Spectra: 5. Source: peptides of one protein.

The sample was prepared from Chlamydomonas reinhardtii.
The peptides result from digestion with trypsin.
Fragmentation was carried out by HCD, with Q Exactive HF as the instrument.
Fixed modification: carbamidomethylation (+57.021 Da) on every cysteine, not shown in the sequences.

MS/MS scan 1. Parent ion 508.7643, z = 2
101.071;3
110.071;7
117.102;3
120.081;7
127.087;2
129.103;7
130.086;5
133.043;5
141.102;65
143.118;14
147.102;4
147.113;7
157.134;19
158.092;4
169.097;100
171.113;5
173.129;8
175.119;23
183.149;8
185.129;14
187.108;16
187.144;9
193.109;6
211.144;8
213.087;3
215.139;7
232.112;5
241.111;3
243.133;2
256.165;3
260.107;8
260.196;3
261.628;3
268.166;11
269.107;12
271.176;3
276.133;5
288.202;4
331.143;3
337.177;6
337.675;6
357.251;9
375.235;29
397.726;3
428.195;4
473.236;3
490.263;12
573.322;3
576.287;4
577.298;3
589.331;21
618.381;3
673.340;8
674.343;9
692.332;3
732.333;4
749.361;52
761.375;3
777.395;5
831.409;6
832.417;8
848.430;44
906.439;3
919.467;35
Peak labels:
175.119 y1
288.202 y2
375.235 y3
490.263 y4
589.331 y5
749.361 y6
848.430 y7
919.467 y8
169.097 b2
268.166 b3
428.195 b4
158.092 y1-NH3
271.176 y2-NH3
473.236 y4-NH3
732.333 y6-NH3
831.409 y7-NH3
141.102 a2
143.118 int. AV-CO
171.113 int. AV
232.112 int. VC-CO
260.107 int. VC
331.143 int. AVC
133.043 immonium C(cam)
Top hit: PAVCVDSLR, 99%

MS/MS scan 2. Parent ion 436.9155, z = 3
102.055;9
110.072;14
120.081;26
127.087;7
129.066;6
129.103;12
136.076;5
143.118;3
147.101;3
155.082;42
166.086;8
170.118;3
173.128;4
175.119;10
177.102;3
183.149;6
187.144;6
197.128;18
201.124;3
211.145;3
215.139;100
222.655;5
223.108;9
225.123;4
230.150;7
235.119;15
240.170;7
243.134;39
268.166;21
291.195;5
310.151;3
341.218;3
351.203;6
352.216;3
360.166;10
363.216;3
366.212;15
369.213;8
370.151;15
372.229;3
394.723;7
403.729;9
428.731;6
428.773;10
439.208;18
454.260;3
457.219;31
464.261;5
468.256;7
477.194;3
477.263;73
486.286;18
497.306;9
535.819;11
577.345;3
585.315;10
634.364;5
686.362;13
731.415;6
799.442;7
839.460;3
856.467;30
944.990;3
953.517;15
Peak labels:
166.086 y1
223.108 y2
360.166 y3
457.219 y4
585.315 y5
686.362 y6
799.442 y7
856.467 y8
953.517 y9
477.263 y9^2
243.134 b2
439.208 y4-H2O
468.256 y9-H2O^2
225.123 b2-H2O
215.139 a2
127.087 int. PG-CO
155.082 int. PG
183.149 int. IP-CO
211.145 int. IP
230.150 int. TK
235.119 int. PH
268.166 int. IPG
363.216 int. KPH
369.213 int. PGLT
464.261 int. TKPH
497.306 int. PGLTK
102.055 immonium E
110.072 immonium H
120.081 immonium F
Top hit: IEIPGLTKPHGF, 99%

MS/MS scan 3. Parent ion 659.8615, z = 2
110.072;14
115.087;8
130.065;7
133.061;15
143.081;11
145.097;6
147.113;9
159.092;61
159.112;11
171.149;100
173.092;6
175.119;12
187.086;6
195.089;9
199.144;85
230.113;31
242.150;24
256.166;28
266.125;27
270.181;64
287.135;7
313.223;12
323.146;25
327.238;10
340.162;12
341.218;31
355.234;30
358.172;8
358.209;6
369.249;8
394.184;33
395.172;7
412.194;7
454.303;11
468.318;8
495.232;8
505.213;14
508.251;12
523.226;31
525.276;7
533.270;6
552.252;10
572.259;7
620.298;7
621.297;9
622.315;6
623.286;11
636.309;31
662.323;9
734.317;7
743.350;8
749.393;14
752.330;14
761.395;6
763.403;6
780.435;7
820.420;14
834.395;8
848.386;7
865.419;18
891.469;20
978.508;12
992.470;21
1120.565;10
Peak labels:
133.061 y1
230.113 y2
358.172 y3
495.232 y4
552.252 y5
623.286 y6
752.330 y7
865.419 y8
978.508 y9
525.276 y10^2
1120.565 y11
199.144 b2
270.181 b3
341.218 b4
454.303 b5
340.162 y3-H2O
734.317 y7-H2O
848.386 y8-NH3
171.149 a2
313.223 a4
115.087 int. AA-CO
143.081 int. AA
195.089 int. GH
242.150 int. VAA
256.166 int. AAL
266.125 int. HQ
323.146 int. GHQ
355.234 int. VAAL
369.249 int. AALL
394.184 int. AGHQ
110.072 immonium H
Top hit: VVAALLEAGHQPN, 99%

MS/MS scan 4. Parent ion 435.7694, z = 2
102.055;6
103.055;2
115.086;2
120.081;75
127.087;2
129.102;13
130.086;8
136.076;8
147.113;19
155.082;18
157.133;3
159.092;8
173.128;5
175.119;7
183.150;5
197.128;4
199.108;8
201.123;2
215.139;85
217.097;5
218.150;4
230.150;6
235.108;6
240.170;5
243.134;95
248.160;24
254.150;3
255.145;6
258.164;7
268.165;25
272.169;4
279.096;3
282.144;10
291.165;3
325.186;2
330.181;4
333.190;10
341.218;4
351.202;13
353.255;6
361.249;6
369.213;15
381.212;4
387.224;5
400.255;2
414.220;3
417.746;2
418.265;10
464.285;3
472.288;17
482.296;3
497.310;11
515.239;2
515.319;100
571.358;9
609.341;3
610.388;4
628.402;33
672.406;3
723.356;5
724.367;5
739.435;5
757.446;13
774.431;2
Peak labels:
147.113 y1
248.160 y2
361.249 y3
418.265 y4
515.319 y5
258.164 y5^2
628.402 y6
757.446 y7
243.134 b2
129.102 y1-H2O
130.086 y1-NH3
230.150 y2-H2O
400.255 y4-H2O
201.123 y4-NH3^2
497.310 y5-H2O
610.388 y6-H2O
739.435 y7-H2O
215.139 a2
127.087 int. PG-CO
155.082 int. PG
268.165 int. IPG
369.213 int. PGLT
102.055 immonium E
Top hit: IEIPGLTK, 99%

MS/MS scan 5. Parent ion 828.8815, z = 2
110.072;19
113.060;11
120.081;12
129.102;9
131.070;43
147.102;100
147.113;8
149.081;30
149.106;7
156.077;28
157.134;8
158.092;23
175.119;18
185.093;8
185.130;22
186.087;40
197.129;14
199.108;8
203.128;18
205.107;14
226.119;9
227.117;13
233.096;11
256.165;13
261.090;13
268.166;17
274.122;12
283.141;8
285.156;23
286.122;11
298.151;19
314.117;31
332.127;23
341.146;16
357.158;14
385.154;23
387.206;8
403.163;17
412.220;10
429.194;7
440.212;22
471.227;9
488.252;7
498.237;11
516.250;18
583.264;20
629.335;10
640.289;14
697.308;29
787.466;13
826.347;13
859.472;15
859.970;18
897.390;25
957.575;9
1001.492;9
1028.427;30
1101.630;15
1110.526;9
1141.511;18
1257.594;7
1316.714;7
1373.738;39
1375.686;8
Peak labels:
156.077 y1
227.117 y2
298.151 y3
429.194 y4
583.264 y6
640.289 y7
697.308 y8
826.347 y9
897.390 y10
1028.427 y11
1141.511 y12
261.090 b2
332.127 b3
403.163 b4
516.250 b5
629.335 b6
314.117 b3-H2O
385.154 b4-H2O
498.237 b5-H2O
233.096 a2
488.252 a5
256.165 int. AAL
274.122 int. MAA
286.122 int. PGM
341.146 int. EGGP
357.158 int. PGMA
387.206 int. MAAL
110.072 immonium H
Top hit: EMAALLMAEGGPGMAAH, 99%

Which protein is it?
Flagellar associated protein (CHLRE_14g614850v5, A0A2K3CXH6).